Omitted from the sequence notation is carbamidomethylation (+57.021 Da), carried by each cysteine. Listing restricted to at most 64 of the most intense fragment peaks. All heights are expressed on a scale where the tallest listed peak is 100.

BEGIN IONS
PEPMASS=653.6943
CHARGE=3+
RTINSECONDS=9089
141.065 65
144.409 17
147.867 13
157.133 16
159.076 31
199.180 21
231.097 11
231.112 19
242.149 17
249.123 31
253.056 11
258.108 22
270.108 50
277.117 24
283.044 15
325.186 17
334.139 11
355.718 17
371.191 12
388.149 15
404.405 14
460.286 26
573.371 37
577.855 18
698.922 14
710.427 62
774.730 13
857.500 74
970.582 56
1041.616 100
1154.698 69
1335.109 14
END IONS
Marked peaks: y4 460.286; y5 +L 573.371; y6 +H 710.427; y6++ 355.718; y7 +F 857.500; y8 +L 970.582; y9 +A 1041.616; y10 +I 1154.698; y10++ 577.855; b2 +GT 159.076; b2-H2O 141.065; b3-H2O 270.108; internal-TE 231.097; internal-GAI 242.149; internal-EF-CO 249.123; internal-EGA 258.108; internal-EF 277.117; internal-FEG 334.139; internal-EGAI 371.191
ID: GTEFEGAIIALFHLLATR, 0.90
Mods: none
Molecular formula: C91H143N23O25
Intensity explained: 79%
Backbone bonds with an ion: 8 of 17
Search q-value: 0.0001
Taxon: Sparus aurata

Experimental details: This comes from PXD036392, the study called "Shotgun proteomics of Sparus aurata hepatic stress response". Origin (species): Sparus aurata. The sample: material: liver; trial: net handling; time: 45 days. Enzyme: trypsin. Spectra were acquired on Q Exactive.